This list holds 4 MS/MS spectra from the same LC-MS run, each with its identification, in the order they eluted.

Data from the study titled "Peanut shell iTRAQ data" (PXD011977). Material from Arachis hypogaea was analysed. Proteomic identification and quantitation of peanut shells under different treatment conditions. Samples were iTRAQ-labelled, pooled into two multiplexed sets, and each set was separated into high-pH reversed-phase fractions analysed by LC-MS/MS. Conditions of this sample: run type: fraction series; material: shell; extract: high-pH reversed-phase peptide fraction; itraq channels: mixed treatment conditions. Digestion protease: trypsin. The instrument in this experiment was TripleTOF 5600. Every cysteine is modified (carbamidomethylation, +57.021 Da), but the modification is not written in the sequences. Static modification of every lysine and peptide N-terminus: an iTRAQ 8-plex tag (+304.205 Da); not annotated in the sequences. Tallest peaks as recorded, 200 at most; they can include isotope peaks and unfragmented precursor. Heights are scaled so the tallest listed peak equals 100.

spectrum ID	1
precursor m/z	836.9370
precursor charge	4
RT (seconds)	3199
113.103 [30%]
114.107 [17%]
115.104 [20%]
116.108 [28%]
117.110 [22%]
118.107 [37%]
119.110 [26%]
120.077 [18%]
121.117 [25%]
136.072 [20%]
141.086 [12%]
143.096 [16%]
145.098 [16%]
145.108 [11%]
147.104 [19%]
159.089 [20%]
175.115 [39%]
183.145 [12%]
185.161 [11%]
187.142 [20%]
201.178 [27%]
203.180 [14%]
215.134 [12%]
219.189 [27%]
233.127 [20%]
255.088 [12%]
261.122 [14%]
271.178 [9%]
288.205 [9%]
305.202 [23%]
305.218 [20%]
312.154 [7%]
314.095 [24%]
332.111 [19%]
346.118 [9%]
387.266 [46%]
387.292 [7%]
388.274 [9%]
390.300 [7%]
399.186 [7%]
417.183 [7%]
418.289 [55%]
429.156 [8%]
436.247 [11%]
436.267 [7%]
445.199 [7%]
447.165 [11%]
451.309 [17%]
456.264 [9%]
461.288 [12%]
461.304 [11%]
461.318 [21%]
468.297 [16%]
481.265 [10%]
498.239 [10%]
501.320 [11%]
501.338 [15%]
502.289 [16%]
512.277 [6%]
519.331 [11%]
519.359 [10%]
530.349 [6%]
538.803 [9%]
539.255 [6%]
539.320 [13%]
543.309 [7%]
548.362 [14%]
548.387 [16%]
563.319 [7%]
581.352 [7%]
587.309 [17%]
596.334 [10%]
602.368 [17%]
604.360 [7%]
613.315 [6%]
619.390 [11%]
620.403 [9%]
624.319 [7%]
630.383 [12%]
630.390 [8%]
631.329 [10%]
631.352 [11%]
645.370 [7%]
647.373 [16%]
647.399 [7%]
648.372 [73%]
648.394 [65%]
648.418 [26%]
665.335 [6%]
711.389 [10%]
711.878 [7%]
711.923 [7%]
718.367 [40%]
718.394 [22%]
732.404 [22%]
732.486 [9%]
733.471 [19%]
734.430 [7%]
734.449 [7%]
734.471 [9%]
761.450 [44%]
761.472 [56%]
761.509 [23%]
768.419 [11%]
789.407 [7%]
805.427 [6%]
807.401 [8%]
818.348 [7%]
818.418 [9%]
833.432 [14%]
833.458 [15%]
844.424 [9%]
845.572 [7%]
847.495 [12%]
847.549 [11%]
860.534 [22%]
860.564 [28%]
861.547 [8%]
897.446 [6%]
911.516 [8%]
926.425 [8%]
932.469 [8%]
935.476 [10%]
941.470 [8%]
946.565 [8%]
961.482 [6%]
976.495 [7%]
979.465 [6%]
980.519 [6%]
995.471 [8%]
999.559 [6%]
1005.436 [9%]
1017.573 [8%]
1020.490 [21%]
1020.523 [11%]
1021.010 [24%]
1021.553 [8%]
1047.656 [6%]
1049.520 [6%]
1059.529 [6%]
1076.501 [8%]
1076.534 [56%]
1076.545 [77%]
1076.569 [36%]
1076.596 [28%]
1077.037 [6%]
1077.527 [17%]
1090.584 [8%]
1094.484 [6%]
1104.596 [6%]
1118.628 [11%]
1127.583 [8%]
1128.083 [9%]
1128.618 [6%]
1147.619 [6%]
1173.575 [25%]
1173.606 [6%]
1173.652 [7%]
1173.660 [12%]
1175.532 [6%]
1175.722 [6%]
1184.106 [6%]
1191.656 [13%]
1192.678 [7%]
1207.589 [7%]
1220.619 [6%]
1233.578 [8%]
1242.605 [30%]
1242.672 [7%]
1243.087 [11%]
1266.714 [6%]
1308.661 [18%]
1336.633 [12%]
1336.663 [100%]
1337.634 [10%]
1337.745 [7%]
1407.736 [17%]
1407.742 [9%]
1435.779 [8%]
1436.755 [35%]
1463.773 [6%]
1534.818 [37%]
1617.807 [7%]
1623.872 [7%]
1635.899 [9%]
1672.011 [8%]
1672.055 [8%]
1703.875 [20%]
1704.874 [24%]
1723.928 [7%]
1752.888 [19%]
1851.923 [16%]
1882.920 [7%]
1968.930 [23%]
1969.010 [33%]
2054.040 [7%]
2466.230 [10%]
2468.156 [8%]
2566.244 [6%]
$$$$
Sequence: RPASNMDPYVVTSM[Oxidation]IAETTILWKP [strong]
Theoretical neutral mass: 3343.7770 Da
Neutral mass: 3343.719 Da
Marked peaks: reporter ion 113.10 | reporter ion 114.11 | reporter ion 115.10 | reporter ion 116.11 | reporter ion 117.11 | reporter ion 118.11 | reporter ion 119.11 | reporter ion 121.12 | b2-NH3 2+ 271.18 | b1 461.32 | b6 2+ 481.27 | y2 548.36 | b8 2+ 587.31 | b10 2+ 718.37 | y3 734.45 | b12 2+ 818.42 | y4 847.55 | b14 2+ 935.48 | b7-NH3 1059.53 | b7 1076.55 | b8 1173.61 | b19-H2O 2+ 1184.11 | b9 1336.66 | b11 1534.82 | b13-H2O 1704.87 | b14-H2O 1851.92 | b16 2054.04

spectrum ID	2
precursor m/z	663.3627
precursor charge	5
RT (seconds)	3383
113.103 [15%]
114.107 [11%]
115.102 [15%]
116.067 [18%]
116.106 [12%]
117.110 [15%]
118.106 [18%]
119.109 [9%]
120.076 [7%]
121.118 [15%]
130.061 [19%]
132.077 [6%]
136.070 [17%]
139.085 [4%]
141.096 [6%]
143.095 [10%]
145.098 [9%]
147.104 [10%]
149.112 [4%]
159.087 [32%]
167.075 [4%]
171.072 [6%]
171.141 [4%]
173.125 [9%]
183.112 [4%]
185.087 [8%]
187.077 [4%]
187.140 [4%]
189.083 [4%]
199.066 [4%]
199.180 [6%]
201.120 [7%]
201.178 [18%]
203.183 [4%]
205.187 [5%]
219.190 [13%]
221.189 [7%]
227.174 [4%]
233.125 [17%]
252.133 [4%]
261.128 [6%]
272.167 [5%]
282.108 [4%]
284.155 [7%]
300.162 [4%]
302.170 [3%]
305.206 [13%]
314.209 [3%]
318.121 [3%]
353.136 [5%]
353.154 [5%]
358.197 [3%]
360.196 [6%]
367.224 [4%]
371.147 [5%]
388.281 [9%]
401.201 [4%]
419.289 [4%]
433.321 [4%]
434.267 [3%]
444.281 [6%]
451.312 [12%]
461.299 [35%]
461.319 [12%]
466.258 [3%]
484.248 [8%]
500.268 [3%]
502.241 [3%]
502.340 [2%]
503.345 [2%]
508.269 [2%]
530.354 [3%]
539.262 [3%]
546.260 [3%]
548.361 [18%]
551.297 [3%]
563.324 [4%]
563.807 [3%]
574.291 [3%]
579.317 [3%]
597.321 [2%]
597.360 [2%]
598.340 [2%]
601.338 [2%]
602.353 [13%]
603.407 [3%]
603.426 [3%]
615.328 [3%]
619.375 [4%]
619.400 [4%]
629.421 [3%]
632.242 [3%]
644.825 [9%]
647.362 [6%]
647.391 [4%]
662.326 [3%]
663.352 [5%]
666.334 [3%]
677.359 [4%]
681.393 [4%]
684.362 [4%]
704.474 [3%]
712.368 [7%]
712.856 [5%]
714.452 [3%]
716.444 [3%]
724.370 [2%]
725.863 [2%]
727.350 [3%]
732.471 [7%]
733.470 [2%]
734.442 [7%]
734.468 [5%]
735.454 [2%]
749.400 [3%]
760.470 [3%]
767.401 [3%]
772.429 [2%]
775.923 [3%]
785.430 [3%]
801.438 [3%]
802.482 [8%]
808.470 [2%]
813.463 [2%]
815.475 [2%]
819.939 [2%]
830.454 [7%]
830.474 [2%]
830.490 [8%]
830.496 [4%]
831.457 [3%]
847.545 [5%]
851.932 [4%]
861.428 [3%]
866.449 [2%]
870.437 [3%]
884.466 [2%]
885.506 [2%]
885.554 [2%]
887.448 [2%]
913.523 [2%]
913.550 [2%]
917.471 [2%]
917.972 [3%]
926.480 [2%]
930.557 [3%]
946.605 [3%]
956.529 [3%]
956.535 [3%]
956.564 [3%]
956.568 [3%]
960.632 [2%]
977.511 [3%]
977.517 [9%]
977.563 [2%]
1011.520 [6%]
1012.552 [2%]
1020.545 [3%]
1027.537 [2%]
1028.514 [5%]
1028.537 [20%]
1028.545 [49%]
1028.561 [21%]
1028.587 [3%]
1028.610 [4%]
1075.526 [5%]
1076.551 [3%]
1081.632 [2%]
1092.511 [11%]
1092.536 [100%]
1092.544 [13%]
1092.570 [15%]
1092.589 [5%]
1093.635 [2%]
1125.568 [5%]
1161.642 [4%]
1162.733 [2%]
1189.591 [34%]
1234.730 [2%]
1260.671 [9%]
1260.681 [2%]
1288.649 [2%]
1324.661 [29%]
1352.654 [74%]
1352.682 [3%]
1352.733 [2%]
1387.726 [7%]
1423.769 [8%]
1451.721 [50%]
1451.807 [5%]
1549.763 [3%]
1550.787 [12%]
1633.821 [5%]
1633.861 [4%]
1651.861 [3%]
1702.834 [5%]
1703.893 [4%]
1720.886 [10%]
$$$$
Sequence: RPASNM[Oxidation]DPYVVTSLIADTTILWKP [strong]
Theoretical neutral mass: 3311.8049 Da
Neutral mass: 3311.777 Da
Marked peaks: reporter ion 113.10 | reporter ion 114.11 | reporter ion 115.10 | reporter ion 116.11 | reporter ion 117.11 | reporter ion 118.11 | reporter ion 119.11 | reporter ion 121.12 | internal-TSL 302.17 | internal-SLI 314.21 | internal-IADT 401.20 | a1 433.32 | b1 461.32 | y2 548.36 | b4 716.44 | internal-LWK 732.47 | internal-LWK 13C 733.47 | y3 734.44 | b11-NH3 2+ 767.40 | a5 802.48 | b5-NH3 813.46 | b5 830.49 | y4-NH3 830.50 | y4 847.55 | b13-NH3 2+ 861.43 | b14-H2O 2+ 917.47 | b14-NH3 2+ 917.97 | b14 2+ 926.48 | y5 960.63 | b6 977.52 | b7-CH4SO 1028.54 | b7-NH3 1075.53 | b7 1092.54 | y7 1162.73 | b8 1189.59 | b9-CH4SO 1288.65 | a9 1324.66 | b9 1352.65 | b10-CH4SO 1387.73 | b10 1451.72 | b11 1550.79 | b12-H2O 1633.82 | b12 1651.86 | b13-H2O 1720.89

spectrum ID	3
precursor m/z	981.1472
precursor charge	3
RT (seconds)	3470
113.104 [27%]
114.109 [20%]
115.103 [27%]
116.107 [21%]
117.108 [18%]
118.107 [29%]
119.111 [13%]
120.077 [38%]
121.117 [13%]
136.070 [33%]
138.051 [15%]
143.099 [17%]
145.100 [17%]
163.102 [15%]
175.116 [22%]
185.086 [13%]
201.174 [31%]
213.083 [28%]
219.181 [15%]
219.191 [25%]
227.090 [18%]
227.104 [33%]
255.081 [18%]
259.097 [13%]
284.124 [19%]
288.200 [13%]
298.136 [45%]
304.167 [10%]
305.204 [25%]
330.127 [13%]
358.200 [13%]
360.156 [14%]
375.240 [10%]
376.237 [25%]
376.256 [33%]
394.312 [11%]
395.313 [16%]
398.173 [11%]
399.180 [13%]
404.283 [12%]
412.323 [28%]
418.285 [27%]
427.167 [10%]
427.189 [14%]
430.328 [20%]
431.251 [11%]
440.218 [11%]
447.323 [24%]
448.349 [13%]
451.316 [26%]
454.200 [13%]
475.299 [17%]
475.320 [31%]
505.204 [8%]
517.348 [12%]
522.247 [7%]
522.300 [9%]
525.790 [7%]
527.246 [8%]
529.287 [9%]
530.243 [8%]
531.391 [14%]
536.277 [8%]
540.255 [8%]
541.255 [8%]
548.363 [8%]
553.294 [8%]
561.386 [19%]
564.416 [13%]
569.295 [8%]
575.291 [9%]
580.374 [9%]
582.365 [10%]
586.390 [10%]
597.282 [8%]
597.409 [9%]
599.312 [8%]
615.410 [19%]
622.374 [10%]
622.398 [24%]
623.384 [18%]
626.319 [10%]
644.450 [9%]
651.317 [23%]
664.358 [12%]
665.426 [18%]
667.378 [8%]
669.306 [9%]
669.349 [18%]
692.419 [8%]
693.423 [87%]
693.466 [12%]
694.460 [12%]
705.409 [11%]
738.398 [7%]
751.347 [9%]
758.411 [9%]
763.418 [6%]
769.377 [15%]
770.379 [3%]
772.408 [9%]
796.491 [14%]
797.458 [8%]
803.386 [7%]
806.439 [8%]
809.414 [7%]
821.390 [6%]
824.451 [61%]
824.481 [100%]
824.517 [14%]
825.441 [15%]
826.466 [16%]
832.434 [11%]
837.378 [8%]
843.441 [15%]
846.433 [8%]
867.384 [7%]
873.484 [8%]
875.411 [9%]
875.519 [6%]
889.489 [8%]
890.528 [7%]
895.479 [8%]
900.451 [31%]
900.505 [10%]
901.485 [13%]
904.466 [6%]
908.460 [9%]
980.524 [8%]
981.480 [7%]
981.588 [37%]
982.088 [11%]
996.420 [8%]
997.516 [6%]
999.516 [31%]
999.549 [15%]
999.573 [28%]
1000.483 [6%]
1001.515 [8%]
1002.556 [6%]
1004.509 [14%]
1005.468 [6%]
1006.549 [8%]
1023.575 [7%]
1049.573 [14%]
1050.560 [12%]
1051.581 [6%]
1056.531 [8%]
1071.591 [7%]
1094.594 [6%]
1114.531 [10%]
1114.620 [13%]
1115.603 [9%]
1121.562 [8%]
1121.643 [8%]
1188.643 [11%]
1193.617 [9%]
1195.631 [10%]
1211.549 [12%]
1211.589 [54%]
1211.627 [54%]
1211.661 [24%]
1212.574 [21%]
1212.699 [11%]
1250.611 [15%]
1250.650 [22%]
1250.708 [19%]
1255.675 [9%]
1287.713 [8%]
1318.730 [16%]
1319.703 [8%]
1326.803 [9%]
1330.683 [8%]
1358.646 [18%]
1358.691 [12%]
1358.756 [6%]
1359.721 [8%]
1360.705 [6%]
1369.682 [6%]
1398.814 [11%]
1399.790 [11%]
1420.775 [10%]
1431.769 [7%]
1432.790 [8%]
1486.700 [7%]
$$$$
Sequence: AVFAMPEAEIGYFPDVGASYFLSR [very strong]
Theoretical neutral mass: 2940.4675 Da
Neutral mass: 2940.420 Da
Marked peaks: reporter ion 113.10 | reporter ion 114.11 | reporter ion 115.10 | reporter ion 116.11 | reporter ion 117.11 | reporter ion 118.11 | reporter ion 119.11 | reporter ion 121.12 | y1 175.12 | internal-EAE 330.13 | internal-FPD 360.16 | y3 375.24 | b1 376.26 | internal-SYF 398.17 | a2 447.32 | b2 475.32 | y4 522.30 | internal-PDVGAS 527.25 | b3 622.40 | a4 665.43 | b4 693.42 | y6 772.41 | b5-H2O 806.44 | b5 824.45 | y7-H2O 825.44 | y7 843.44 | y15 2+ 846.43 | y8 900.45 | y9 999.52 | b7 1050.56 | y10 1114.53 | y11-H2O 1193.62 | y11 1211.59 | b9 1250.65 | y12 1358.69

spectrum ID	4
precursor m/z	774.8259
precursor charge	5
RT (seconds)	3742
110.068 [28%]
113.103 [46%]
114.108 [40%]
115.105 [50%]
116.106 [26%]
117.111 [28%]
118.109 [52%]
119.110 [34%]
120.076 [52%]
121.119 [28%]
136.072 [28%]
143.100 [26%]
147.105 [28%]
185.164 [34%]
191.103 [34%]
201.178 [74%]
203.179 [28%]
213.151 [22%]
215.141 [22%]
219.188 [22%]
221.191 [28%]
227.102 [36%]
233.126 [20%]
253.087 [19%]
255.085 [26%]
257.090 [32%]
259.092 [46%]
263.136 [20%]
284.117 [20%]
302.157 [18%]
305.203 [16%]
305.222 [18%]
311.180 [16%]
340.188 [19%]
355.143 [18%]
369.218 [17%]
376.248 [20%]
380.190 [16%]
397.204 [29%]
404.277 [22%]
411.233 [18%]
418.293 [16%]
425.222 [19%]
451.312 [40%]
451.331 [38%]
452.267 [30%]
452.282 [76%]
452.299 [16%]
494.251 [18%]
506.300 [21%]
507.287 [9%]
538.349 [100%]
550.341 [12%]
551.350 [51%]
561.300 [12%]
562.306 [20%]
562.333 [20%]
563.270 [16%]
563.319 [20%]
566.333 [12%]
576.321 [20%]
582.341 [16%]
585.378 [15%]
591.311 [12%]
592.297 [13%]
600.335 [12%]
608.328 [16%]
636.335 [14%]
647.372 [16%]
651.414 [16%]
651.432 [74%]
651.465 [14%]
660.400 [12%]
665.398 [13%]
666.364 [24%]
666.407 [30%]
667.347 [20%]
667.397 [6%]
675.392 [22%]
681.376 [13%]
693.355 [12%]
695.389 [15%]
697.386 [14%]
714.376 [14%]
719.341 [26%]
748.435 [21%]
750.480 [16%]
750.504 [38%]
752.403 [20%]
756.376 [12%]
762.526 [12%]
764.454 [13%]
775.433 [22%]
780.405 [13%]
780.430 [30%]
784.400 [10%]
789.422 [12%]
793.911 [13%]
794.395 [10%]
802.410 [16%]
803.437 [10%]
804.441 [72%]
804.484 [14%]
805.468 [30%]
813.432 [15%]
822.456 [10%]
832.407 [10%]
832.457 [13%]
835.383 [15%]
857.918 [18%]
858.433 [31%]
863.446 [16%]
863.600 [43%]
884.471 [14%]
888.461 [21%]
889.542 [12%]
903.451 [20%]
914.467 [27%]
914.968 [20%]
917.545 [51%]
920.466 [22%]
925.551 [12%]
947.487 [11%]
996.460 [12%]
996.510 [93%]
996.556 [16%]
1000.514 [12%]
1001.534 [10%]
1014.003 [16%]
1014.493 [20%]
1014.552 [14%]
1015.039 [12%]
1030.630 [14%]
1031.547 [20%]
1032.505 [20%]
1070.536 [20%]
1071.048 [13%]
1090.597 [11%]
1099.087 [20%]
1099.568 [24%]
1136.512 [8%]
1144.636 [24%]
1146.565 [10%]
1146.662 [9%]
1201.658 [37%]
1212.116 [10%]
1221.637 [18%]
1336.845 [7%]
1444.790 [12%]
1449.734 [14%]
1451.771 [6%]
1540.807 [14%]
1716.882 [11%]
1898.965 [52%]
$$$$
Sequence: FVDNTDPAGIDHQIAQLGPELASTLVIVISK [very strong]
Theoretical neutral mass: 3869.1400 Da
Neutral mass: 3869.093 Da
Marked peaks: reporter ion 113.10 | reporter ion 114.11 | reporter ion 115.11 | reporter ion 116.11 | reporter ion 117.11 | reporter ion 118.11 | reporter ion 119.11 | reporter ion 121.12 | internal-PEL 340.19 | y1 451.31 | b1 452.28 | y2 538.35 | b2 551.35 | y3 651.43 | b3 666.36 | y4 750.50 | b4 780.43 | b13 2+ 857.92 | b5-H2O 863.45 | y5 863.60 | b14 2+ 914.47 | b14 2+ 13C 914.97 | b6 996.51 | b16 2+ 1014.00 | b17 2+ 1070.54 | b17 2+ 13C 1071.05 | b8-H2O 1146.57 | b20 2+ 1212.12 | b11 1449.73 | b15 1898.97